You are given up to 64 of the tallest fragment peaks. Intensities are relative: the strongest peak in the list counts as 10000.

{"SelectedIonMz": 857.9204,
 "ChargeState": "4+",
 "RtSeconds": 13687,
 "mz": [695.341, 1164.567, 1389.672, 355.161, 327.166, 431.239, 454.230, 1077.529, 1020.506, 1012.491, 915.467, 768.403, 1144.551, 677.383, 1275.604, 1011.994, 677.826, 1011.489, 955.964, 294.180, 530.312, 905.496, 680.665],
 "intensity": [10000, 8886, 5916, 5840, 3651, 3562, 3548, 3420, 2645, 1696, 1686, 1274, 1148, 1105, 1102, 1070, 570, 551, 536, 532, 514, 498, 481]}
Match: [Gln->pyro-Glu]-QSGVVKWFNDEKGYGFITPQSGDDLFVHFK
Estimated confidence: fairly high, 90%
Theoretical neutral mass: 3427.6513 Da
Precursor error: +0.3 ppm
Bonds covered: 14 of 29
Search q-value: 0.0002
Source protein: Cold shock protein CapB (capB, Q88NV5)
Protein's organism: Pseudomonas putida
Assignments:
294.180	y2
327.166	a4
355.161	b4
431.239	y3
454.230	b5
530.312	y4
677.383	y5
680.665	b18+++
695.341	y12++
768.403	b7
905.496	y7
915.467	b8
1011.489	b9-H2O
1011.994	b18-NH3++
1012.491	b9-NH3
1020.506	y8
1077.529	y9
1144.551	b10
1164.567	y10
1275.604	y11-NH3
1389.672	y12

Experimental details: The sample derives from Pseudomonas putida KT2440. Peptides were produced with trypsin as the protease. The experiment used LTQ Orbitrap XL as its mass spectrometer.